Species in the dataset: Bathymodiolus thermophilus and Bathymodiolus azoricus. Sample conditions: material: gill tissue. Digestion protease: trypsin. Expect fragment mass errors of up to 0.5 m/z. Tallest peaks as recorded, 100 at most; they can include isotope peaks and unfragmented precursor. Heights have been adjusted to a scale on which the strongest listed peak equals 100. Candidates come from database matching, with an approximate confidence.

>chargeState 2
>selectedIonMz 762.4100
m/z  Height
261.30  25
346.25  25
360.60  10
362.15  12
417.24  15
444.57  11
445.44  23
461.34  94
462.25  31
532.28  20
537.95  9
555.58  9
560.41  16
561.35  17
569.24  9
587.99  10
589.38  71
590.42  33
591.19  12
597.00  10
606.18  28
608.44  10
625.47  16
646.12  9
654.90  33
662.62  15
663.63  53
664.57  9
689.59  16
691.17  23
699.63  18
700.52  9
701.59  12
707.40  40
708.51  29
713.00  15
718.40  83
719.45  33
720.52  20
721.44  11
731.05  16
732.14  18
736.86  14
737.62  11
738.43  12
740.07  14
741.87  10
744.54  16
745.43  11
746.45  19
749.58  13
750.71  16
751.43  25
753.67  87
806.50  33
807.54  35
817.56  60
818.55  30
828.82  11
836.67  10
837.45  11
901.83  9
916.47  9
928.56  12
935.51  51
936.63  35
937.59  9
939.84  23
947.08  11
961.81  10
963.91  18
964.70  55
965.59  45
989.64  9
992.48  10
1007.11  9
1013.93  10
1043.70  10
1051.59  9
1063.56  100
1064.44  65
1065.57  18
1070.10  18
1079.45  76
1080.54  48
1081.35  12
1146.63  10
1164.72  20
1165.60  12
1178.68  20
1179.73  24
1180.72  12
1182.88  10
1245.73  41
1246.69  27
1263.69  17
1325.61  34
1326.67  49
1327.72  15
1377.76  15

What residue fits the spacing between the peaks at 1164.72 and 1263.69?
Taking the difference yields 98.97, in agreement with valine (V), residue mass 99.07.

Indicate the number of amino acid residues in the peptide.
14 residues.

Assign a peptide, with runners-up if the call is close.
VVFVDFVEGATVNK
Probability correct: 99%

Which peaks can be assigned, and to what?
y(2) 261.30
y(4) 461.34
y(6) 589.38
y(7) 718.40
y(8) 817.56
y(9) 964.70
y(10) 1079.45
y(11) 1178.68
y(12) 1325.61
y(12)++ 663.63
y(13)++ 713.00
b(3) 346.25
b(4) 445.44
b(5) 560.41
b(6) 707.40
b(7) 806.50
b(8) 935.51
b(9) 992.48
b(10) 1063.56
b(11) 1164.72
b(12) 1263.69
b(13) 1377.76
b(11)-H2O 1146.63
a(4) 417.24
y(5) or a(5) 532.28
prec-H2O++ 753.67
y(4) isotope 462.25
y(6) isotope 590.42
y(7) isotope 719.45
y(8) isotope 818.55
b(8) isotope 936.63
b(10) isotope 1064.44
y(10) isotope 1080.54
b(11) isotope 1165.60

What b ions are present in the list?
b3, b4, b5, b6, b7, b8, b9, b10, b11, b12 and b13.

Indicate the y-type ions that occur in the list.
y2, y4, y6, y7, y8, y9, y10, y11, y12 and y13.